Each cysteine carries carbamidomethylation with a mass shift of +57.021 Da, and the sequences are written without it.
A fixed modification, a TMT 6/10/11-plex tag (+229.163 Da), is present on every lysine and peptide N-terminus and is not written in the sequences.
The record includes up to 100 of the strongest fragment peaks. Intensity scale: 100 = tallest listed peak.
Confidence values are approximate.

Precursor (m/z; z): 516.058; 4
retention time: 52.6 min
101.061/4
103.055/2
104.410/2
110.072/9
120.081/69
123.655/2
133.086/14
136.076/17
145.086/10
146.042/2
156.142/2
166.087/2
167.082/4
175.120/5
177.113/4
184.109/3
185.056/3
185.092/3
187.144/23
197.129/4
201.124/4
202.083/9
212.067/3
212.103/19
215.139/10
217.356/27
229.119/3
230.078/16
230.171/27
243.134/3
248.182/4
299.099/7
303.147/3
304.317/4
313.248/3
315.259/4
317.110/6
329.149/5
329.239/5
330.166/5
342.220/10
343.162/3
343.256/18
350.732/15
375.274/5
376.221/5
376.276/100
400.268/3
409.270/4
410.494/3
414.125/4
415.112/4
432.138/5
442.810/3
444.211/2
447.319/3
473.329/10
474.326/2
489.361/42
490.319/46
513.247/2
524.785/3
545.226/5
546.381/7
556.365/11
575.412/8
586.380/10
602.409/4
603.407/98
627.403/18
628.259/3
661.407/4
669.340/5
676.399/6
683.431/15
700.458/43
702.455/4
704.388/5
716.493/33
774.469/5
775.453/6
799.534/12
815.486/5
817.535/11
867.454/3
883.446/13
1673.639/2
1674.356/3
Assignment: IFLITLDNSDPNLK 0.99
Elemental formula: C89[13C]8H159N19[15N]2O27; Calculated monoisotopic mass: 2060.1923 Da; Matched intensity: 70%; Backbone bonds with an ion: 9 of 13; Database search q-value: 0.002; Protein match: Ubiquitin conjugation factor E4 A (Ube4a, Q6P7A2); Organism: Rattus norvegicus; Order not shown by the fragments: L6-S9, P11-N12
What each peak is:
y1	376.276
b3	603.407
imm F	120.081
b2	490.319
y4	700.458
y2	489.361
b4	716.493
intact tag	230.171
int. IT-CO	187.144
int. PN	212.103
b1	343.256
int. DN	230.078
y4++	350.732
y4-NH3	683.431
b5-H2O	799.534
b5	817.535
y4-NH3++	342.220
y3-NH3	586.380
int. IT	215.139
int. NS	202.083
a3	575.412
int. DNS-H2O	299.099
int. DNS	317.110
int. DNSD	432.138
y5	815.486
int. TLD	330.166
int. IT-H2O	197.129
a1	315.259
int. LD-CO	201.124
int. PN-CO	184.109
int. LDN	343.162
int. LD	229.119
int. TLDN	444.211
Further peaks fit a co-eluting peptide: VINAFNDGLK/3 at m/z 516.98, with y3 546.381, b3 556.365, b4 627.403, y4 661.407, b5 774.469, y5 775.453

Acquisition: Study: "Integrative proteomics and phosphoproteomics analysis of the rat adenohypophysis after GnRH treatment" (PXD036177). The material is from Rattus norvegicus. Experimental condition: material: adenohypophysis; multiplexed conditions: negative control and GnRH (gonadorelin) treated. Protein digestion was performed with trypsin. Setup: Q Exactive HF, HCD.